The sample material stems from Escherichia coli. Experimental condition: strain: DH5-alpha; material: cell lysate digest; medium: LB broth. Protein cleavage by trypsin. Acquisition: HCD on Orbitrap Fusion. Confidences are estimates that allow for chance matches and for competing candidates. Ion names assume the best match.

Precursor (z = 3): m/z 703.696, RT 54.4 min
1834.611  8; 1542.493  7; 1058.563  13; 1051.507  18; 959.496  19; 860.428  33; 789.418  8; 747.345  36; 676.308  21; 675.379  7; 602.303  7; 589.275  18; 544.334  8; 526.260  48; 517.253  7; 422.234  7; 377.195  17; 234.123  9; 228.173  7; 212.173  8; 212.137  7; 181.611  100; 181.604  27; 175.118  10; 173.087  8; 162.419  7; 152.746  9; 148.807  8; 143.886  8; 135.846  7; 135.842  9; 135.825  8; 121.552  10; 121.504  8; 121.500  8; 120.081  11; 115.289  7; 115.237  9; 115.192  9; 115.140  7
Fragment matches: 120.081 -> imm F; 175.118 -> y1; 377.195 -> y3; 517.253 -> b7-H2O^2; 526.260 -> b7^2; 544.334 -> b3; 589.275 -> y5; 675.379 -> b4; 676.308 -> y6; 747.345 -> y7; 789.418 -> b5; 860.428 -> y8; 959.496 -> y9; 1051.507 -> b7; 1058.563 -> y10
Candidate sequences:
1. K[+229.1629]GEMNFDVVIASPDAMR, probability 75%
2. [+229.1629]-KGEMNFDVVIASPDAMR, probability 25%
The fragments leave the site open.
Source protein: Large ribosomal subunit protein uL1 (rplA, P0A7L2) | Protein's organism: Escherichia coli